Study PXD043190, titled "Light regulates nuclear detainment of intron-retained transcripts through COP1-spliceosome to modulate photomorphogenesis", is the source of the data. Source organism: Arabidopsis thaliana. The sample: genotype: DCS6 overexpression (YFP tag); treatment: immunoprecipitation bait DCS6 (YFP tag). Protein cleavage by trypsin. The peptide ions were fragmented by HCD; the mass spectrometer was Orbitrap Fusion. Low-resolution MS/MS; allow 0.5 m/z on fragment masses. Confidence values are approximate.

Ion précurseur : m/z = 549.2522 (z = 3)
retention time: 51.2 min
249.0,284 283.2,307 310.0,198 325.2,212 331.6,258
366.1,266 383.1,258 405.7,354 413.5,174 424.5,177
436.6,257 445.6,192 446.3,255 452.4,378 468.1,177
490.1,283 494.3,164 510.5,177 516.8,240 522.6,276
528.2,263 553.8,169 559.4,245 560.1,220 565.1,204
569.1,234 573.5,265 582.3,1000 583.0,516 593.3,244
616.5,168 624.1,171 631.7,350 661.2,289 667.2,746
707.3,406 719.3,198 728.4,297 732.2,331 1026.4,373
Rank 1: LDHQVNFGDHVAM[Oxidation]F
Conf.: 99%
Close rivals: none
Mods: oxidation on M13; Mass error: -0.4 ppm; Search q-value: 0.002; Observed mass: 1644.735 Da
Peak annotations:
366.1 → b3
494.3 → b4 or b13+++
582.3 → b10++
593.3 → b5
631.7 → b11++
667.2 → b12++
707.3 → b6
1026.4 → b9